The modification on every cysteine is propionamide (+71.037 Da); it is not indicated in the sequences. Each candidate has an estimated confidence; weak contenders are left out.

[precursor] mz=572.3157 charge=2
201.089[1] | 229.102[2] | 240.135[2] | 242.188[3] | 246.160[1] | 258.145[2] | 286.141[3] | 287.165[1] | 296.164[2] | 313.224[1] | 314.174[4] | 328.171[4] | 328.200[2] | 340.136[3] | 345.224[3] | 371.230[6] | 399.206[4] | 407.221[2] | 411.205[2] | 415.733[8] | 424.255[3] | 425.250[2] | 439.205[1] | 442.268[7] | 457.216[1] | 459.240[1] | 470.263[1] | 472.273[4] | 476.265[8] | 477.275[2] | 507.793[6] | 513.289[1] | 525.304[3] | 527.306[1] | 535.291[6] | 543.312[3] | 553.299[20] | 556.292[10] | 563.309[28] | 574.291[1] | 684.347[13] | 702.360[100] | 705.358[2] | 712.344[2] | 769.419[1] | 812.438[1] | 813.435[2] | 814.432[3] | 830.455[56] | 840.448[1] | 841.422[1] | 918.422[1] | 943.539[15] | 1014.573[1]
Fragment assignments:
b2	201.089
int(PM)	229.102
int(KE-H2O)	240.135
int(LK)	242.188
y2	246.160
int(KE)	258.145
y5²⁺	287.165
b3-H2O	296.164
int(ALK)	313.224
b3	314.174
int(PMV)	328.171
y3-NH3	328.200
y3	345.224
int(LKE)	371.230
int(PMVA)	399.206
y7-NH3²⁺	407.221
y7²⁺	415.733
b4-H2O	424.255
b4	442.268
int(EPMV)	457.216
y4-NH3	459.240
y8²⁺	472.273
y4	476.265
y9²⁺	507.793
b5-H2O	553.299
y5-NH3	556.292
p-H2O²⁺	563.309
y6-H2O	684.347
y6	702.360
y7-H2O	812.438
y7-NH3	813.435
y7	830.455
y8	943.539
y9	1014.573
Ranking:
1) EALKEPMVAR [0.99]
Modified residues: none
Precursor mass error: +4.4 ppm
Explained intensity: 88%
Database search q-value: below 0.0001
Source protein: Spectrin alpha chain, non-erythrocytic 1 (SPTAN1, Q13813)
Species: Homo sapiens
Peptide ends: one end was not made by the enzyme
Order taken from the database: A9-R10

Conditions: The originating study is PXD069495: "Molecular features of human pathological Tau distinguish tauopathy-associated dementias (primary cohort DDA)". Sample source (organism): Homo sapiens. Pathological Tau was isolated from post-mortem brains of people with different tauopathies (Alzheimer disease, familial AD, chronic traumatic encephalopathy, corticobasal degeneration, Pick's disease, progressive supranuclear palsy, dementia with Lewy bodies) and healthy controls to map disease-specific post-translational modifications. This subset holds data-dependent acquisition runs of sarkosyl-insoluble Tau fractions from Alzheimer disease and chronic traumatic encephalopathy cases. Sample details: material: cerebral cortex; clinical group: Alzheimer disease; extract: sarkosyl-insoluble fraction. Digest: trypsin. Acquisition instrument: timsTOF Pro.